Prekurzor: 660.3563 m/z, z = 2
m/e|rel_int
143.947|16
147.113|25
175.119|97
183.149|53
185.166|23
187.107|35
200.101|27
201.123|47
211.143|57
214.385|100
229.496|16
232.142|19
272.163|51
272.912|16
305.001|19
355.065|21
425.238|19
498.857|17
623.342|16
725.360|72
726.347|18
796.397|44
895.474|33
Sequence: DVPLVAPSHATGR
Confidence: strong
Alternative assignments: n/a
Chemical formula: C57H94N18O18
Precursor error: -1.0 ppm
Bonds covered: 5 of 12
Neutral mass: 1318.698 Da
Order not fixed by the main ion series: D1-L4, P7-T11
Marked peaks:
y1: 175.119
a2: 187.107
y2: 232.142
b4: 425.238
y7: 725.360
y8: 796.397
y9: 895.474

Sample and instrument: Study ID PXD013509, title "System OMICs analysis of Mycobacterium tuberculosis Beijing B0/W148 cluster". The sample was obtained from Mycobacterium tuberculosis. Proteolysis: trypsin. Recorded on Q Exactive.